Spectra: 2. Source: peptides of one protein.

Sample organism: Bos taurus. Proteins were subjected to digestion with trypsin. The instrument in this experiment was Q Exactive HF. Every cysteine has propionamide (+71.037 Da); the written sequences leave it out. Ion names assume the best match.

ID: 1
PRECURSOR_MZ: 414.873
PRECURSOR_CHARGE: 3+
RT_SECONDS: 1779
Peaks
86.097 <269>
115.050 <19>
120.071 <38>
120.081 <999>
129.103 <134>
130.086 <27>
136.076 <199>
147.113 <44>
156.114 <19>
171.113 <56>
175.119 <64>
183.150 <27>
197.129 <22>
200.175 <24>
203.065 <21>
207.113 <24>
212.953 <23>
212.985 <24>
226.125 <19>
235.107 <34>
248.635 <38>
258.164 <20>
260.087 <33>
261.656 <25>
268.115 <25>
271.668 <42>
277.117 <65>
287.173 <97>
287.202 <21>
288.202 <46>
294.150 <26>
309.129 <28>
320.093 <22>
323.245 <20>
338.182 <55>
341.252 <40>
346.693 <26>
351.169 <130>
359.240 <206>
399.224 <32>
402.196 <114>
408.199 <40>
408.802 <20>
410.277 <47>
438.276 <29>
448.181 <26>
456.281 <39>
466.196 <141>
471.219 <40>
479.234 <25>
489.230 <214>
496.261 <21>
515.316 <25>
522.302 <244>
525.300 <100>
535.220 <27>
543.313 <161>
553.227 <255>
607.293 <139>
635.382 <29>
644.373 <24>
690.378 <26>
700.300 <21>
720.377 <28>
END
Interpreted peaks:
86.10 immonium L/I
120.08 immonium F
129.10 y1-H2O+
130.09 y1-NH3+
147.11 y1+
200.18 a2+
203.07 internal DS
207.11 internal SF-CO
235.11 internal SF
260.09 internal SN(deam)G
268.12 y5-H2O++
277.12 y5++
287.17 y3-CH4SO+
294.15 y2+
320.09 internal N(deam)GM(ox)
323.25 b3-H2O+
341.25 b3+
351.17 y3+
402.20 y4-CH4SO+
438.28 b4-H2O+
456.28 b4+
466.20 y4+
489.23 y5-CH4SO+
515.32 a5+
525.30 b5-H2O+
535.22 y5-H2O+
543.31 b5+
553.23 y5+
690.38 b6+
700.30 y6+
Leading candidate: KVLDSFSN(deam)GM(ox)K
Estimated confidence: very strong

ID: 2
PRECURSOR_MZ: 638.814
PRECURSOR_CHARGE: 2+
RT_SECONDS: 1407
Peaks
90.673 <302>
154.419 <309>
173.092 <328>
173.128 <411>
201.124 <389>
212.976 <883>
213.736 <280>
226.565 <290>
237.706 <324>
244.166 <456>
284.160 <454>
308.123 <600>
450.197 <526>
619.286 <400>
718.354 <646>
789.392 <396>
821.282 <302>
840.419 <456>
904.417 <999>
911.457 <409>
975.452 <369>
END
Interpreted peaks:
173.09 internal TA
173.13 a2+
201.12 b2+
244.17 y2+
284.16 b3-H2O+
619.29 y5+
718.35 y6+
789.39 y7+
840.42 y8-CH4SO+
904.42 y8+
911.46 y9-CH4SO+
975.45 y9+
Leading candidate: LSTADAVM(ox)NNPK
Estimated confidence: very strong

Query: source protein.
Hemoglobin subunit beta (HBB, P02070).

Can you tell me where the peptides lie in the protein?
LSTADAVMNNPK (47-58), KVLDSFSNGMK (65-75).

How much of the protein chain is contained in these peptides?
That is 23 of 145 residues, so 16%.